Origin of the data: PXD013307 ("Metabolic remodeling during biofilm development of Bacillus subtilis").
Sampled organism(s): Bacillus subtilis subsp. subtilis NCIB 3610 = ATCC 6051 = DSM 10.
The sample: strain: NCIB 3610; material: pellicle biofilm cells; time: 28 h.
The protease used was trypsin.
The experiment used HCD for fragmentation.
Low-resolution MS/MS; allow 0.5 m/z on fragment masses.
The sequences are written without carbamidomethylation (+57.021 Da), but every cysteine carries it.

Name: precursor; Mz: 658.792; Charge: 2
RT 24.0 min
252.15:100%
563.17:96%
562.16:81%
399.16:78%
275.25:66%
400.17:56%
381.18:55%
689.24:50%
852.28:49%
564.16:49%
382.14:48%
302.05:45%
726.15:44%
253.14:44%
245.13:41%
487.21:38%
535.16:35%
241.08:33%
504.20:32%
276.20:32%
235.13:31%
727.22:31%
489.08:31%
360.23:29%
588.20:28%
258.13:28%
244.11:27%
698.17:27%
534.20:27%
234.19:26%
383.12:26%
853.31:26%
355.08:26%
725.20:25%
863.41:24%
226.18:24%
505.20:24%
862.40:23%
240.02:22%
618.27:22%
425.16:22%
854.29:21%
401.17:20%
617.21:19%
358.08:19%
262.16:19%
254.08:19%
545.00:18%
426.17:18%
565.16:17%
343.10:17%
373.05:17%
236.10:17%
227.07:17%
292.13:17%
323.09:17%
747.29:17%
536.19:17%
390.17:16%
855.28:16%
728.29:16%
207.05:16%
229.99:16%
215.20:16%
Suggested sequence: ADDYYTVEGQR 90%
Molecular formula: C56H81N15O22
Calculated mass: 1315.5681 Da
Matched intensity: 14%
Cleavages seen: 6 of 10
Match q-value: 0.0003
Source protein: Probable N-acetyltransferase YjcK (yjcK, O31633)
Protein positions: 39-49
Precursor neutral mass: 1315.569 Da
Order not shown by the fragments: A1-D3, G9-R11
What each peak is: 689.24 [y6], 852.28 [y7], 302.05 [b3], 489.08 [y4], 360.23 [y3], 588.20 [y5], 853.31 [y7 iso1], 343.10 [y3-17]